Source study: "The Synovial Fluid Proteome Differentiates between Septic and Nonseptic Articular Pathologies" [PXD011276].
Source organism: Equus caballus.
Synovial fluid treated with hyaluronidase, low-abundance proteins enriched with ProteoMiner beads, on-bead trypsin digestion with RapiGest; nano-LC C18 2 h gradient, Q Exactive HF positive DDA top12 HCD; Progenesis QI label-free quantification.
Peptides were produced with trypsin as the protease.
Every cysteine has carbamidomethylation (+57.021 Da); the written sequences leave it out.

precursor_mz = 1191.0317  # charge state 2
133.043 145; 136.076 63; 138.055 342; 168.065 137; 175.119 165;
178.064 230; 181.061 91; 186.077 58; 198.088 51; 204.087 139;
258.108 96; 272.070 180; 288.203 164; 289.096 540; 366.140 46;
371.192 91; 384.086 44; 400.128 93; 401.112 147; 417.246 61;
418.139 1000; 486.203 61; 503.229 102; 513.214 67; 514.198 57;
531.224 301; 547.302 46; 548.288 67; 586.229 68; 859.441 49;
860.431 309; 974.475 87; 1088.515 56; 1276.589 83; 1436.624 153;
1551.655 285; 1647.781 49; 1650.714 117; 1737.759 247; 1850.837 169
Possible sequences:
* CQEILSVDCSTNNPSQMQ[Deamidated]LR | very likely, 95%
Formula: C94H157N29O37S3; Error: +1.3 ppm; Share of listed intensity explained: 76%; Cleavages seen: 15 of 19; From protein: Clusterin (CLU, Q29482); Organism: Equus caballus; Measured neutral mass: 2380.049 Da
What each peak is: 133.04 [a1], 175.12 [y1], 258.11 [int QE], 272.07 [b2-NH3], 288.20 [y2], 289.10 [b2], 371.19 [int QEI], 400.13 [b3-H2O], 401.11 [b3-NH3], 417.25 [y3], 418.14 [b3], 503.23 [a4], 513.21 [b4-H2O], 514.20 [b4-NH3], 531.22 [b4], 548.29 [y4], 860.43 [y7], 974.48 [y8], 1088.52 [y9], 1276.59 [y11], 1436.62 [y12], 1551.66 [y13], 1650.71 [y14], 1737.76 [y15], 1850.84 [y16]